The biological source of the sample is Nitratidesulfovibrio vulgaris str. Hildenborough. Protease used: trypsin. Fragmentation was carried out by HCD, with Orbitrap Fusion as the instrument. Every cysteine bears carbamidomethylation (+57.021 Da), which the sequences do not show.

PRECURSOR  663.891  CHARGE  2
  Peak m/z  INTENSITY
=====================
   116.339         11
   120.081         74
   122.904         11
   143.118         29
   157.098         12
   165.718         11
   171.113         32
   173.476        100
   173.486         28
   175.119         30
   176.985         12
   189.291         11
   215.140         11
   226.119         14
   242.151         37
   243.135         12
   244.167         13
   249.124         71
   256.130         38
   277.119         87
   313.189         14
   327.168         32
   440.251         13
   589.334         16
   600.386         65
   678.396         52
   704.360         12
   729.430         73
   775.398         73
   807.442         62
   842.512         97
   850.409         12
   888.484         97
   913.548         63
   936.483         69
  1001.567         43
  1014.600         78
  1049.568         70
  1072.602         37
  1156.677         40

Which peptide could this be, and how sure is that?
AVAATALEGAALLR [secure]

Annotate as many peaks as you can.
a2 = 143.118, b2 = 171.113, y1 = 175.119, b3 = 242.151, b4 = 313.189, y6 = 600.386, y7 = 729.430, y8 = 842.512, y9 = 913.548, y10 = 1014.600, y12 = 1156.677
Probably co-isolated: FELEEGYIIGR, charge 2, m/z 663.34; its peaks: b2 = 277.119, y6 = 678.396, y7 = 807.442, y8 = 936.483, y9 = 1049.568